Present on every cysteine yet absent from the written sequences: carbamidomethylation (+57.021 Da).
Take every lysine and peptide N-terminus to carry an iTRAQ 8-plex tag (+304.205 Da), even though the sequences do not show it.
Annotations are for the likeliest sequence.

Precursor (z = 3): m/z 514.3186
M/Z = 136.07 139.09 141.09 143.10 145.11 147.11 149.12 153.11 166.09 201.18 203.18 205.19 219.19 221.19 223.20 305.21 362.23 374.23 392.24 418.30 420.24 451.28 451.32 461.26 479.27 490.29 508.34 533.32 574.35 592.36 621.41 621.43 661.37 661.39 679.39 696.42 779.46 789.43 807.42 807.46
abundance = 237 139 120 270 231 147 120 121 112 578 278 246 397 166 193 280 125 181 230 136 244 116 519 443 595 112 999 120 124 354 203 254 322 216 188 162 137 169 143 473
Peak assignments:
| m/z | ion |
|---|---|
| 451.32 | y1 |
| 508.34 | y2 |
| 392.24 | b1 |
| 479.27 | b2 |
| 592.36 | b3 |
| 679.39 | b4 |
| 461.26 | b2-H2O |
| 574.35 | b3-H2O |
| 789.43 | b5-H2O |
| 451.28 | a2 |
ID: SSLSQIIGK
Assignment confidence: 0.99
Mass error: -6.9 ppm
Explained intensity: 37%
Backbone bonds with an ion: 6 of 8
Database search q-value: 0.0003
Organism: Felis catus

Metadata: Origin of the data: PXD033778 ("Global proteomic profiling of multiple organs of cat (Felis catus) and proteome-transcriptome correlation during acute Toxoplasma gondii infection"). The biological source of the sample is Felis catus. Sample conditions: time: 7 days post-infection. The proteins were cleaved with trypsin. The measurements were made on TripleTOF 5600.